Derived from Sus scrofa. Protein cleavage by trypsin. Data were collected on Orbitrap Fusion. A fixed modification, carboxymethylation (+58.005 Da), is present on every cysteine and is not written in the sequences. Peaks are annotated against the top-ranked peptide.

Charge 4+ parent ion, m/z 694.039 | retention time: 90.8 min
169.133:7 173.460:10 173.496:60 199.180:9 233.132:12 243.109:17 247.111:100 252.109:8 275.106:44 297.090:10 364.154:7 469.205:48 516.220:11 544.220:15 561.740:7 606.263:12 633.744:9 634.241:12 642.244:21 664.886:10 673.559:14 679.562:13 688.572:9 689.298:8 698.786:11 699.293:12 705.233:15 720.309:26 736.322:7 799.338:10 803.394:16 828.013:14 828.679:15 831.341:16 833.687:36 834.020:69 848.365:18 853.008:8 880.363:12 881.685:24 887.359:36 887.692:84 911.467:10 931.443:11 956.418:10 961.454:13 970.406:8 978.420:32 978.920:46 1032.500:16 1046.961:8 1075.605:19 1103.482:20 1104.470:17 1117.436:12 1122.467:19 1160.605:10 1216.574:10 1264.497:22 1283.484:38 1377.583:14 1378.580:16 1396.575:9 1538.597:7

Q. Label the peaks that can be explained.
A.
mz,ion
243.11,y2
469.21,y4
606.26,y5
720.31,y6
848.37,y7
961.45,y8
1122.47,y9
561.74,y9 2+
1283.48,y10
642.24,y10 2+
1396.58,y11
698.79,y11 2+
880.36,y14 2+
978.42,y16 2+
1046.96,y17 2+
736.32,y18 3+
833.69,y20 3+
887.36,y21 3+
275.11,b2
1377.58,b11
689.30,b11 2+
831.34,y7-NH3
1104.47,y9-H2O
247.11,a2
252.11,int NH
364.15,int SEF
544.22,int YENH
699.29,y11 2+ 13C
834.02,y20 3+ 13C
887.69,y21 3+ 13C
978.92,y16 2+ 13C
1378.58,b11 13C

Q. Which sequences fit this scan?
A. ICYENHPVSEFICCLQNHPEHS
Probability correct: 99%

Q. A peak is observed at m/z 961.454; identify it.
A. At m/z 961.454: y8, corresponding to the last 8 residues (LQNHPEHS), charge 1+.

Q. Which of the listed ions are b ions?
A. b2 and b11.